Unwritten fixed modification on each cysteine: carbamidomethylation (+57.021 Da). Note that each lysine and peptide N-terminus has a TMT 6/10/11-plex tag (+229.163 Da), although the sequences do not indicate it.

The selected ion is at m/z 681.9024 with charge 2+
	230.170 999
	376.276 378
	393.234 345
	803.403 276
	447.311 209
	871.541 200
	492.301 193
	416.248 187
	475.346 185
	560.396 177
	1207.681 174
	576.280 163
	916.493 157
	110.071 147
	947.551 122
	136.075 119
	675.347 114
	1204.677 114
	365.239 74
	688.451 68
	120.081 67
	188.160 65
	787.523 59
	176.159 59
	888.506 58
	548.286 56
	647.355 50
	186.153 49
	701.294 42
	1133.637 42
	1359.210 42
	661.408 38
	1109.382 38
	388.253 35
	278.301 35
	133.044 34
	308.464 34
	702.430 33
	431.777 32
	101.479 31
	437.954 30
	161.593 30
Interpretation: WCVQIAK 99%
Mods: only the fixed ones | Elemental formula: C57[13C]8H105N13[15N]2O14S | Bond coverage: 6 of 6 | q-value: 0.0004 | Measured neutral mass: 1361.790 Da | Peptide ends: one end was not made by the enzyme
Labelled peaks:
| m/z | ion |
|---|---|
| 230.17 | intact tag |
| 376.28 | y1 |
| 803.40 | b4 |
| 447.31 | y2 |
| 416.25 | b1 |
| 560.40 | y3 |
| 576.28 | b2 |
| 916.49 | b5 |
| 947.55 | y6 |
| 675.35 | b3 |
| 688.45 | y4 |
| 787.52 | y5 |
| 548.29 | a2 |
| 647.36 | a3 |
| 388.25 | a1 |
| 133.04 | imm. C(cam) |

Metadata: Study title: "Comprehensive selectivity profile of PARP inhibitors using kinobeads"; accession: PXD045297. Material from Homo sapiens was analysed. Sample conditions: material: lysate mix of HEK293, K-562, HepG2 cells and placenta; method: kinobeads pull-down, TMT labelled. Protease: trypsin.